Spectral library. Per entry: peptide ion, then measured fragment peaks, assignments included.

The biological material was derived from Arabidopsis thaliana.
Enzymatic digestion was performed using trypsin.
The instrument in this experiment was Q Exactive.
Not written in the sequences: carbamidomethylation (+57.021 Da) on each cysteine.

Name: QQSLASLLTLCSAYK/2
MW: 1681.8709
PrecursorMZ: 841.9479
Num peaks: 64
120.082 35
128.083 15
129.067 22
129.104 22 y1-H2O+
130.088 17 y1-NH3+
136.077 28 imm Y
146.093 37
147.114 25 y1+
173.129 18 internal SL-CO
175.120 18
201.125 9 internal SL
212.104 9
239.116 49 b2-H2O+
240.099 55 b2-NH3+
248.162 8
249.125 29
257.125 39 b2+
274.189 20
277.119 48
309.120 38
310.178 34 y2+
326.148 24 b3-H2O+
327.132 88 b3-NH3+
344.161 20 b3+
381.216 8 y3+
394.213 38
412.222 35
422.206 36
439.232 19 b4-H2O+
440.216 66 b4-NH3+
447.274 9
454.267 8
468.246 34 y4+
475.271 23
510.269 10 b5-H2O+
511.257 37 b5-NH3+
513.316 19
580.276 20
598.292 18 b6-NH3+
628.281 61 y5+
693.365 20
741.369 48 y6+
823.942 9
824.437 20
832.939 70 precursor-H2O++
876.501 9
892.405 10
906.515 8
930.558 20
955.499 80 y8+
983.603 18
991.486 9
1017.600 40
1062.521 21
1068.580 48 y9+
1155.614 100 y10+
1209.585 22
1221.677 18
1226.652 77 y11+
1266.721 18
1268.658 19
1308.709 28
1339.722 20 y12+
1426.774 56 y13+
Assignment confidence: near certain

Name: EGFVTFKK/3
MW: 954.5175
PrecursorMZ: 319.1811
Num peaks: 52
120.082 100 imm F
129.103 51 y1-H2O+
130.066 1
130.087 8 y1-NH3+
141.067 8
143.118 1
147.113 13 y1+
158.093 1
159.092 8
169.062 7 b2-H2O+
170.061 2
173.129 4 internal VT-CO
175.121 5
177.103 23 internal GF-CO
183.150 4
187.088 1
194.106 3
201.125 4 internal VT
203.118 1
205.098 6 internal GF
211.148 1
211.642 5 y3++
219.150 13 internal FV-CO
221.130 9
238.109 2
240.135 3
247.145 3 internal FV
253.161 6 y4-H2O++
257.161 1 y6+++
257.198 4 y2-H2O+
257.493 1
258.182 1 y2-NH3+
262.167 14 y4++
275.209 15 y2+
276.172 10 internal FK
276.209 2
288.135 2
289.133 3
294.184 2
306.160 10
311.701 5 y5++
330.182 3
377.219 1 internal TFK
387.203 2
395.229 3
422.278 17 y3+
492.240 8
523.326 28 y4+
604.382 2 y5-H2O+
605.322 1
622.396 10 y5+
702.377 3
Assignment confidence: near certain

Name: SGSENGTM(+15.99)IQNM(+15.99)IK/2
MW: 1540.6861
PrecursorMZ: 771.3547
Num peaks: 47
120.081 20
129.102 90 y1-H2O+
130.086 70 y1-NH3+
136.075 20
138.055 23
145.061 63 b2+
147.113 86 y1+
175.120 24
199.072 58 internal SE-H2O
214.084 54 b3-H2O+
217.082 35 internal SE
227.176 29
232.093 60 b3+
240.099 19
258.110 22
260.197 58 y2+
270.146 33
315.131 30
325.116 19
343.124 38 b4-H2O+
371.192 26
383.231 32
407.233 33 y3+
417.197 27
424.257 28
442.267 34
457.282 21
504.257 18
521.274 84 y4+
585.336 21 y5-CH4SO+
598.211 20
614.289 19
632.311 57 y5-NH3+
649.333 100 y5+
658.333 20
698.420 24 y6-CH4SO+
762.411 100 y6+
845.447 61
909.453 66 y7+
939.532 27
946.503 28 y8-CH4SO+
1003.522 81 y9-CH4SO+
1053.553 20
1067.520 24 y9+
1100.561 21
1117.558 37
1148.475 19
Assignment confidence: near certain

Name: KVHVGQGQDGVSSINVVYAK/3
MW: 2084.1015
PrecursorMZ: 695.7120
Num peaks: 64
129.103 63 y1-H2O+
130.087 10 y1-NH3+
136.077 8 imm Y
147.114 28 y1+
173.129 7
175.121 28
186.089 9 internal GQ
197.130 32
201.124 16 y2-NH3+
214.120 9 internal NV
218.151 20 y2+
225.125 16
226.119 8
227.067 7
228.136 7 internal IN
237.136 18 internal VH
245.078 17
313.187 16 internal NVV
354.170 9
362.217 7
364.202 8
365.232 18 b3+
381.215 51 y3+
417.735 8 b8++
461.290 7
464.301 22 b4+
466.242 6 b9-H2O++
469.196 42
475.249 9 b9++
475.749 18
480.285 31 y4+
495.248 18 b10-NH3++
501.269 8
503.759 24 b10++
530.784 7
539.301 28
553.294 22 b11++
579.354 15 y5+
590.323 7
600.333 7
603.299 8
622.313 7
632.337 6
649.383 16 b6+
660.317 24
662.848 16
667.384 13
693.400 42 y6+
705.354 10
717.833 19
744.833 7
753.350 65
758.414 8
806.481 24 y7+
809.880 7
834.454 16
867.900 9
877.407 23
893.517 36 y8+
980.547 100 y9+
1006.486 44
1077.485 33
1136.624 9
1251.669 7 y12+
Assignment confidence: near certain

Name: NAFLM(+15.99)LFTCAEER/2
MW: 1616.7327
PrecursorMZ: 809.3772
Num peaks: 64
120.082 100 imm F
129.103 13
131.118 5
136.077 10
141.066 9
147.113 13
158.093 30 a2+
175.120 26 y1+
180.103 12
186.088 34 b2+
197.129 6
199.109 7
201.124 5
215.140 6
227.103 27
233.133 8 internal LM(+15.99)-CO
233.166 12 internal FL-CO
242.151 17
261.127 15 internal LM(+15.99)
261.160 8 internal FL
274.120 9
304.164 19 y2+
305.163 9 a3+
315.145 5 b3-H2O+
316.130 10 b3-NH3+
333.157 72 b3+
333.195 10
340.188 7
408.195 14 internal FLM(+15.99)
425.147 8
432.261 6
433.205 8 y3+
443.157 9
446.246 9 b4+
504.243 13 y4+
554.189 5
570.333 6
572.203 20
573.197 6
576.249 6 b5-NH3+
593.276 8 b5+
664.269 20 y5+
685.293 6
721.332 6
765.323 57 y6+
792.372 10
863.410 19
905.513 12
912.392 85 y7+
934.450 22
1025.476 67 y8+
1035.482 8
1047.530 9
1108.515 57 y9-CH4SO+
1133.623 10
1134.610 6
1172.514 30 y9+
1221.599 40 y10-CH4SO+
1261.675 6
1285.597 19 y10+
1368.648 9
1374.748 6
1375.755 7
1432.656 6 y11+
Assignment confidence: near certain